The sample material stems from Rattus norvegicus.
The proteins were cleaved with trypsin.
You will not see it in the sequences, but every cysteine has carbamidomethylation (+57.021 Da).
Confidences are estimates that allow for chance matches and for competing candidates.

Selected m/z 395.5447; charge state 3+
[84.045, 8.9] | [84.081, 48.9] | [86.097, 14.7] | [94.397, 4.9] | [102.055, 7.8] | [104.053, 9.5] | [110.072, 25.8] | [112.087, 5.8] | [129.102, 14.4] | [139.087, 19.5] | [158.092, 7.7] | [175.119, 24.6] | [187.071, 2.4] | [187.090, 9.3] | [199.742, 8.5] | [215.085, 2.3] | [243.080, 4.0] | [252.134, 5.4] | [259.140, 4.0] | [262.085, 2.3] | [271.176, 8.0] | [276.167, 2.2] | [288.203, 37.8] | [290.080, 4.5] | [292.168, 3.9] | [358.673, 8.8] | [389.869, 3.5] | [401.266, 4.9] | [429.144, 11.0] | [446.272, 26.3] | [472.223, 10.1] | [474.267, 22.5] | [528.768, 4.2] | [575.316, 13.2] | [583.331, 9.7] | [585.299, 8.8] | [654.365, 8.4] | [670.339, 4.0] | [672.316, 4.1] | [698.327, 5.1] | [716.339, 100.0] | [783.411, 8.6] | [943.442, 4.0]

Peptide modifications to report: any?
Modifications to report: none.

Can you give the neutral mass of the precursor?
1183.612 Da = 3 × (m/z − 1.00728).

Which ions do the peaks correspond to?
84.08 imm. K-NH3, 446.27 y4, 110.07 imm. H, 175.12 y1, 86.10 imm. L/I, 472.22 y8^2+, 583.33 y5, 84.05 imm. E-H2O, 783.41 y7, 654.37 y6, 102.06 imm. E, 158.09 y1-NH3, 112.09 imm. R-NH3, 528.77 y9^2+, 259.14 y2-NH3, 943.44 y8, 292.17 y5^2+, 389.87 precursor-NH3^3+, 276.17 y2

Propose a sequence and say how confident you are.
  KLCEAHGITR, probability 99%

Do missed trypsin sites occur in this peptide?
Missed cleavages: 1; C-terminal to K1.

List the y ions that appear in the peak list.
y1, y2, y4, y5, y6, y7, y8 and y9.

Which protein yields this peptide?
Major urinary protein (P02761), residues 155 to 164 (other genes whose proteins hold it: 9).

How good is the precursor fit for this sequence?
The calculated m/z equals 395.5450; accordingly, the error equals -0.8 ppm.